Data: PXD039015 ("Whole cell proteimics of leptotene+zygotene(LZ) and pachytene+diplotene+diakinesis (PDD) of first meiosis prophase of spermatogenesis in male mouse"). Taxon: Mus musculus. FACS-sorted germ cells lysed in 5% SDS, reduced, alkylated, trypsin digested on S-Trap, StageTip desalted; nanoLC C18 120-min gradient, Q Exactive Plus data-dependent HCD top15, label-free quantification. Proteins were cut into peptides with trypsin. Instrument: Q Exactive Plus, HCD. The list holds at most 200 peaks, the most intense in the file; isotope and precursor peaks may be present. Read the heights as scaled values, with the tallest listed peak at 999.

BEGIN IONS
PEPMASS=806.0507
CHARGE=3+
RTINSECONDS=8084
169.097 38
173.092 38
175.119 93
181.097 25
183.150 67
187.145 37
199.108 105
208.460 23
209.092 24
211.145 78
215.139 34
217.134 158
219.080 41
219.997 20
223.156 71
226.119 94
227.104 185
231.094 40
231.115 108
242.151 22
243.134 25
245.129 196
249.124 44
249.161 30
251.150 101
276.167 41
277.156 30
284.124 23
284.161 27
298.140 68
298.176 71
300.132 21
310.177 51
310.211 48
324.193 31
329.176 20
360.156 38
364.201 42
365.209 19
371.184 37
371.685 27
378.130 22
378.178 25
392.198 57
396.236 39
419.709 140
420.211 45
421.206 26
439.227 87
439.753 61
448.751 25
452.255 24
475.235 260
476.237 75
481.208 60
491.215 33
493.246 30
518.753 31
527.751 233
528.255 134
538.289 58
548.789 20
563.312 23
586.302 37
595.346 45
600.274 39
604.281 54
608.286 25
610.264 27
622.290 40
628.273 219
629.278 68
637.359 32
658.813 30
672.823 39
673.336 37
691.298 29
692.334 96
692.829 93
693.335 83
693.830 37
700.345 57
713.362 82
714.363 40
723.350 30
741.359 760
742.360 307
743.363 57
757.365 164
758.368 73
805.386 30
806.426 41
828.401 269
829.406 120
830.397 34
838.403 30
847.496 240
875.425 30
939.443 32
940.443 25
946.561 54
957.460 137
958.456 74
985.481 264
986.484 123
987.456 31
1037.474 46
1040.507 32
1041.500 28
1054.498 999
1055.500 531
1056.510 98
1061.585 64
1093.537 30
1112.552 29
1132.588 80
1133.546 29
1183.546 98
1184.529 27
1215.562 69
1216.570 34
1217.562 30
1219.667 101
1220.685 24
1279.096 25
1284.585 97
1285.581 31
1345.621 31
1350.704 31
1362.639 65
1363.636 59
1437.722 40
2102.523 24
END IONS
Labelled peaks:
175.119 y1
276.167 y2
439.227 y3
586.302 y4
700.345 y5
757.365 y6
828.401 y7
957.460 y8
1054.498 y9
527.751 y9^2
1183.546 y10
1284.585 y11
251.150 b2
481.208 b4
628.273 b5
741.359 b6
371.184 b6^2
838.403 b7
419.709 b7^2
985.481 b8
493.246 b8^2
1362.639 b11
830.397 b14^2
939.443 y8-H2O
1037.474 y9-NH3
518.753 y9-H2O^2
610.264 b5-H2O
723.350 b6-H2O
608.286 b10-H2O^2
672.823 b11-H2O^2
223.156 a2
713.362 a6
183.150 int. LP-CO
199.108 int. EP-CO
209.092 int. EP-H2O
211.145 int. LP
217.134 int. PF-CO
227.104 int. EP
231.115 int. FT-H2O
245.129 int. PF
249.124 int. FT
298.140 int. PEA
378.130 int. DDF
392.198 int. PFF
491.215 int. IDDF
622.290 int. PFFTE
371.685 b6^2 iso1
420.211 b7^2 iso1
528.255 y9^2 iso1
629.278 b5 iso1
714.363 a6 iso1
742.360 b6 iso1
743.363 b6 iso2
758.368 y6 iso1
829.406 y7 iso1
940.443 y8-H2O iso1
958.456 y8 iso1
986.484 b8 iso1
1055.500 y9 iso1
1056.510 y9 iso2
1285.581 y11 iso1
1363.636 b11 iso1
Possible peptides:
  HIDDFLPFFTEPEAGNFYTR | 99%
Chemical formula: C114H154N26O33; Monoisotopic mass: 2415.1172 Da; Share of listed intensity explained: 70%; Backbone bonds with an ion: 17 of 19; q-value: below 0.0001; Protein match: OTU domain-containing protein 6A (Otud6a, Q6IE21); Observed mass: 2415.130 Da; Stretches of unproven order: H1-I2
Likely co-fragmented peptide: ATPLSPTVTLSMSADVPLVVEYK (3+), giving b2 173.092, y2 310.177, y4 538.289, y5 637.359, y7 847.496, y8 946.561, y9 1061.585, y11 1219.667, y12 1350.704